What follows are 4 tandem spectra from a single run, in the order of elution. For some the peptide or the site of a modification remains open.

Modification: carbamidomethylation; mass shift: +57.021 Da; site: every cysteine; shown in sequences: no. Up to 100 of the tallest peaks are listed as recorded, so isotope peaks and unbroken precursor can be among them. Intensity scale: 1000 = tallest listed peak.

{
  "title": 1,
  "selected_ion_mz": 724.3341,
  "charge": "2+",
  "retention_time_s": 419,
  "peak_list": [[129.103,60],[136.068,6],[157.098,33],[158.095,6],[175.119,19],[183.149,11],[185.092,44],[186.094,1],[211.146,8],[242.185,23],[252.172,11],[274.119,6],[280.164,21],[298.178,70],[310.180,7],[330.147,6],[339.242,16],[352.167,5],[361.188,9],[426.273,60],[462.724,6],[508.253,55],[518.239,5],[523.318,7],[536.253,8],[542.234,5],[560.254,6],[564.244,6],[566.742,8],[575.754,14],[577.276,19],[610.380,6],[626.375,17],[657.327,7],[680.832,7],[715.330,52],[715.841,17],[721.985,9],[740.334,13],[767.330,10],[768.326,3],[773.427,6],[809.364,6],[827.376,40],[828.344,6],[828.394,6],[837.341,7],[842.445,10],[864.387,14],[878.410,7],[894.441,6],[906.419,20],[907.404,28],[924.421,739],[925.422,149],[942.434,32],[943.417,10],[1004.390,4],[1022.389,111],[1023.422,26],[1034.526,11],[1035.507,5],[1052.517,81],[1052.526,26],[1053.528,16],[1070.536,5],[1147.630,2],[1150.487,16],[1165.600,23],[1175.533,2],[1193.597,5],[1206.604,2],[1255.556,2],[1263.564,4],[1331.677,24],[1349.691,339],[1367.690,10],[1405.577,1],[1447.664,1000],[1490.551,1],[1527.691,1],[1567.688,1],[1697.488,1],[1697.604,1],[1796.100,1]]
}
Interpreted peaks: 157.098 a2+ | 158.095 y1-NH3+ | 175.119 y1+ | 183.149 int. PI-CO | 185.092 b2+ | 186.094 b2+ isotope | 211.146 int. PI | 242.185 int. IK | 280.164 b3-H2O+ | 298.178 b3+ | 339.242 int. PIK | 361.188 y3+ | 426.273 b4+ | 462.724 y8-H3PO4++ | 508.253 y4+ | 523.318 b5+ | 564.244 b10-NH3++ | 566.742 y9-H2O++ | 575.754 y9++ | 577.276 y5-H3PO4+ | 680.832 y11++ | 715.330 prec-H2O++ | 740.334 y6-H3PO4+ | 773.427 b7+ | 827.376 y7-H3PO4+ | 842.445 b8-H3PO4+ | 924.421 y8-H3PO4+ | 925.422 y8-H3PO4+ isotope | 1004.390 y8-H2O+ | 1022.389 y8+ | 1052.517 y9-H3PO4+ | 1053.528 y9-H3PO4+ isotope | 1150.487 y9+ | 1165.600 y10-H3PO4+ | 1255.556 b11-H2O+ | 1263.564 y10+ | 1447.664 prec+
Candidate sequences:
* SPIKPSYS(ph)FGER	90%
* SPIKPS(ph)YSFGER	5%
The fragments leave the site open.
Precursor mass error: -0.6 ppm

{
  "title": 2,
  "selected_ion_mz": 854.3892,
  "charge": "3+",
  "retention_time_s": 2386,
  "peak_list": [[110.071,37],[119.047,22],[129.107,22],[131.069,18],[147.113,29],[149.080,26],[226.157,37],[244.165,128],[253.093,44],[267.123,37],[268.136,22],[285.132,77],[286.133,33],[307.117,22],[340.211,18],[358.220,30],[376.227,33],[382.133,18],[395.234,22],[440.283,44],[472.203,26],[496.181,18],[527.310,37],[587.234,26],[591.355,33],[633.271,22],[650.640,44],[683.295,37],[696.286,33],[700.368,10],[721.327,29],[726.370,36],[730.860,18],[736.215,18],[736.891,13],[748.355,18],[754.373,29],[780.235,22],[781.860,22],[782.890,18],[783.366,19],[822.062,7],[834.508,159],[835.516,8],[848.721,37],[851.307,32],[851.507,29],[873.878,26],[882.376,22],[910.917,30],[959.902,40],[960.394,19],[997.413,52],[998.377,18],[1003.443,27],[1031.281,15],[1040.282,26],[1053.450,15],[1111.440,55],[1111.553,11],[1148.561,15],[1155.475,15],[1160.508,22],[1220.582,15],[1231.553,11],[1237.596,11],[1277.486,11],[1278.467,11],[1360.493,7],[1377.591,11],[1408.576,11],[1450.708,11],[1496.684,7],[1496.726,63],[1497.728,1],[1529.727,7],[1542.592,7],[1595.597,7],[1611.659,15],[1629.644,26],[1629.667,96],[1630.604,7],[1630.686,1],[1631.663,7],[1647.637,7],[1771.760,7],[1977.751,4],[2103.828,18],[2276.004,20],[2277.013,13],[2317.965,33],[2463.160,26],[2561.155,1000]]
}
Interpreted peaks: 110.071 H immonium | 147.113 y1+ | 226.157 y2-H2O+ | 244.165 y2+ | 253.093 b2+ | 382.133 b3+ | 440.283 y4+ | 496.181 b4+ | 527.310 y5+ | 696.286 b6+ | 782.890 y14++ | 834.508 y8+ | 835.516 y8+ isotope | 848.721 prec-NH3+++ | 882.376 b7+ | 997.413 b8+ | 1111.440 b9+ | 1111.553 y10-H2O+ | 1450.708 y13+ | 1629.667 b14-H3PO4+ | 2103.828 b18-H2O+ | 2317.965 b20+ | 2561.155 prec+
Candidate sequences:
* HDENSLWDNPSHQS(ph)PPLSPVPK	95%
Precursor mass error: +2.9 ppm

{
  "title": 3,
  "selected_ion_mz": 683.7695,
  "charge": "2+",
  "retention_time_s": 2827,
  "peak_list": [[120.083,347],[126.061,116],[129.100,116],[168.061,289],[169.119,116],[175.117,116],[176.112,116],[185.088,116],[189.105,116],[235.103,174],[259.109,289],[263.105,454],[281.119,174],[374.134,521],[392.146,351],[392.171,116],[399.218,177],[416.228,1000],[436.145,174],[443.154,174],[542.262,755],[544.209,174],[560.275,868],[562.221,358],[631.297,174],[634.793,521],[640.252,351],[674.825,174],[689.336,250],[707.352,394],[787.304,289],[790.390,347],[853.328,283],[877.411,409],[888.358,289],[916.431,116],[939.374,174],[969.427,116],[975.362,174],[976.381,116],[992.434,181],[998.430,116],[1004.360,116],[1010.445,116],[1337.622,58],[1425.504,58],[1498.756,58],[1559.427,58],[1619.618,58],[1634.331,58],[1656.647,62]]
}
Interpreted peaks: 120.083 F immonium | 175.117 y1+ | 259.109 b2-H2O+ | 263.105 int. FD | 374.134 b3-H2O+ | 392.146 b3+ | 416.228 y4+ | 542.262 y6-H3PO4+ | 562.221 b5-H2O+ | 634.793 prec-H3PO4++ | 640.252 y6+ | 689.336 y7-H3PO4+ | 787.304 y7+ | 790.390 y8-H3PO4+ | 853.328 b8-H3PO4+ | 877.411 y9-H3PO4+ | 888.358 y8+ | 992.434 y10-H3PO4+
Candidate sequences:
* (ac)-SFDSTFGS(ph)PGSR	98%
Precursor mass error: +0.5 ppm

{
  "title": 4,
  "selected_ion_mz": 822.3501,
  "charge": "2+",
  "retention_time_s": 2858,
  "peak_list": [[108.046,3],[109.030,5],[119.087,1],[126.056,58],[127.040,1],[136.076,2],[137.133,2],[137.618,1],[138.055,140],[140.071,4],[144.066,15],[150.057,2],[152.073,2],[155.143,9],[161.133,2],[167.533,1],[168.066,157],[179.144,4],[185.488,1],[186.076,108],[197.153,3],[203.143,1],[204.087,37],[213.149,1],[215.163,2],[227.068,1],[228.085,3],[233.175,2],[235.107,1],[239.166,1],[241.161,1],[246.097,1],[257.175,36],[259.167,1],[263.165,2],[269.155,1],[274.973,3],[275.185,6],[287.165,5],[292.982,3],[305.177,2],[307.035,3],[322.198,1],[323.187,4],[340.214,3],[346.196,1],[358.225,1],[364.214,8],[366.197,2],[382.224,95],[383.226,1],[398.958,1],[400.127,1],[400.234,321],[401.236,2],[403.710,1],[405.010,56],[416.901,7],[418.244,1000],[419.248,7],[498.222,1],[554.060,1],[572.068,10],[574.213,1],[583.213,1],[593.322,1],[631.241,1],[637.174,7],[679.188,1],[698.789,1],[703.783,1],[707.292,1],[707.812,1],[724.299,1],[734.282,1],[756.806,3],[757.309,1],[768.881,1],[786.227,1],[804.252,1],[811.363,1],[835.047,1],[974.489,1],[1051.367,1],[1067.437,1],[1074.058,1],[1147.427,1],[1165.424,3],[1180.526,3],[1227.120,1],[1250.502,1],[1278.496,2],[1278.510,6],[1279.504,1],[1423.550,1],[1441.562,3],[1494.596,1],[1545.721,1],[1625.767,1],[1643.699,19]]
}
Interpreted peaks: 136.076 Y immonium | 203.143 y2+ | 366.197 y3+ | 574.213 b10-H2O++ | 583.213 b10++ | 593.322 y5+ | 631.241 b11-NH3++ | 707.812 b13-H3PO4++ | 756.806 b13++ | 757.309 b13++ isotope | 804.252 b7-NH3+ | 1051.367 b9+ | 1067.437 b10-H3PO4+ | 1147.427 b10-H2O+ | 1165.424 b10+ | 1180.526 b11-H3PO4+ | 1250.502 a11+ | 1278.496 b11+ | 1279.504 b11+ isotope | 1423.550 b12-H2O+ | 1441.562 b12+ | 1494.596 b13-H2O+ | 1643.699 prec+
Candidate sequences:
* SNSVHES(ph)TENLYAL	15%
* SNS(ph)VHESTENLYAL	15%
* S(ph)NSVHESTENLYAL	15%
* SNSVHEST(ph)ENLYAL	10%
* something unlisted	45%
The fragments leave the site open.

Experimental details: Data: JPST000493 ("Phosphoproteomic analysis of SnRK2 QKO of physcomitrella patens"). The study looks for phosphoproteins that act downstream of SnRK2 protein kinases in abscisic acid (ABA) signalling in the moss Physcomitrella patens. Phosphoproteomes of a SnRK2 quadruple knockout mutant were measured by label-free LC-MS/MS, presumably alongside wild type. Experimental condition: organism: Physcomitrella patens. The proteins underwent trypsin digestion. MS instrument: TripleTOF 5600.